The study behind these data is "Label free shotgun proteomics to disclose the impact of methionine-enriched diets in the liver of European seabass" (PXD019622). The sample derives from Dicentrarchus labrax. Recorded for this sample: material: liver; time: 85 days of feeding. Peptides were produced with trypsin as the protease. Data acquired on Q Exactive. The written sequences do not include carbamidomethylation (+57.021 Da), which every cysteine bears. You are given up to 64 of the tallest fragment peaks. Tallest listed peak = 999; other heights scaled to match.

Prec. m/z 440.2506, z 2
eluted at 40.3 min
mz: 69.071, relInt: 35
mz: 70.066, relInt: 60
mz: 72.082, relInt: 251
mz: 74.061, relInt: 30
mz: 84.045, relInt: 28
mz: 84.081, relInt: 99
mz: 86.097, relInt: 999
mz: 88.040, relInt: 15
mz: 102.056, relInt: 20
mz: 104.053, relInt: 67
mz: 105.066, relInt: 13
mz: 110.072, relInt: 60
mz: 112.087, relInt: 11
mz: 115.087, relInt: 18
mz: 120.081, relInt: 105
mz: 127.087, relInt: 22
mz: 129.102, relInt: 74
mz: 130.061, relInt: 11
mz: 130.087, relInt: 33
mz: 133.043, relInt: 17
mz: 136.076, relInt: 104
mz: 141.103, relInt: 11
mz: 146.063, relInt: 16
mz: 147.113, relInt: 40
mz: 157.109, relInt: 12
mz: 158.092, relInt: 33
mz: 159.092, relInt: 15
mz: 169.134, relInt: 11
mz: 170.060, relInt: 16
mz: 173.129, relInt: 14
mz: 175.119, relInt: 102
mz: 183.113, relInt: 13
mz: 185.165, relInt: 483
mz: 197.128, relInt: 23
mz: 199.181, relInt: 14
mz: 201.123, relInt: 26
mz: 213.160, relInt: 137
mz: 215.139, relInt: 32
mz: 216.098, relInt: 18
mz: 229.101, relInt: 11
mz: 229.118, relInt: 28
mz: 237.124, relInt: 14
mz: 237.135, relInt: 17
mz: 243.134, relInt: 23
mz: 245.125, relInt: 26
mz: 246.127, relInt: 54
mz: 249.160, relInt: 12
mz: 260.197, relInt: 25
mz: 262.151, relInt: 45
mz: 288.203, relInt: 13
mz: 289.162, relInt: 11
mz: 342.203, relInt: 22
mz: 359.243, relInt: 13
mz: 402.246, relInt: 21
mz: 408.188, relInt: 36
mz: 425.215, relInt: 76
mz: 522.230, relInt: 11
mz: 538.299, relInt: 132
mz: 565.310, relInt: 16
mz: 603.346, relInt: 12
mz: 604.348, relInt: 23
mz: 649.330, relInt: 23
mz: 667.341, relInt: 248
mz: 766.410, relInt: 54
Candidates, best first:
  IVEIYSR	0.99
Modifications: none; Monoisotopic mass: 878.4862 Da; Mass error: +0.5 ppm; Matched intensity: 73%; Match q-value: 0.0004; Residues the ladder does not order: none
Peak annotations: 175.119 [y1] | 262.151 [y2] | 425.215 [y3] | 538.299 [y4] | 667.341 [y5] | 766.410 [y6] | 213.160 [b2] | 342.203 [b3] | 157.109 [y1-H2O] | 158.092 [y1-NH3] | 245.125 [y2-NH3] | 408.188 [y3-NH3] | 649.330 [y5-H2O] | 185.165 [a2] | 201.123 [internal-VE-CO] | 215.139 [internal-EI-CO] | 229.118 [internal-VE] | 243.134 [internal-EI] | 72.082 [imm(V)] | 84.045 [imm(E-H2O)] | 86.097 [imm(L/I)] | 102.056 [imm(E)] | 112.087 [imm(R-NH3)] | 136.076 [imm(Y)]